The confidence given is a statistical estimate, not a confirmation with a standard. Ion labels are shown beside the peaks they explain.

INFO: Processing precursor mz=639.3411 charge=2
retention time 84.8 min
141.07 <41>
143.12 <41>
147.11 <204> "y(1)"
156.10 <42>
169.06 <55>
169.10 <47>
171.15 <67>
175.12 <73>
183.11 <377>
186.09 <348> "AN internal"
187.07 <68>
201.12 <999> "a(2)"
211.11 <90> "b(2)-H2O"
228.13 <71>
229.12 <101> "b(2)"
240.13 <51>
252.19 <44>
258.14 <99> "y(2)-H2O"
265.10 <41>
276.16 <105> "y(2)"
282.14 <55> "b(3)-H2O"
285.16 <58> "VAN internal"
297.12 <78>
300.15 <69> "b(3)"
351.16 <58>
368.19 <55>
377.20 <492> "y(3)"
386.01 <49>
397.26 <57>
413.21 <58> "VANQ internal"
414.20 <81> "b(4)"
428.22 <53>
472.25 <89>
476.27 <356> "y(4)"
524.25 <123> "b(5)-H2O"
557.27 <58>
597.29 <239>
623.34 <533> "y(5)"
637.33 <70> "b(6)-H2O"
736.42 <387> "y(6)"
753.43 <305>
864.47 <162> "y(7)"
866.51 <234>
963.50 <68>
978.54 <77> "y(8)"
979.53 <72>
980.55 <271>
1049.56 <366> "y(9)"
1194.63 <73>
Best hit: EVANQLFVTEK, secure
Modifications: none; Chemical formula: C57H92N14O19; Calculated monoisotopic mass: 1276.6663 Da; Mass error: +1.0 ppm; Intensity explained: 64%; Backbone bonds with an ion: 9 of 10; Observed mass: 1276.668 Da; Order taken from the database: E1-V2

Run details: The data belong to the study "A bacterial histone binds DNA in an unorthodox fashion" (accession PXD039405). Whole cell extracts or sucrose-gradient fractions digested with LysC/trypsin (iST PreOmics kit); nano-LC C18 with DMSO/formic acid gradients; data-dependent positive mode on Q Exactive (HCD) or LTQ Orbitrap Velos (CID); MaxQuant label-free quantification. Sample details: organism: Bdellovibrio bacteriovorus; material: cells; extract: whole cell extract; method: Q Exactive, HCD, 120 min gradient. Digestion: trypsin. These are HCD spectra.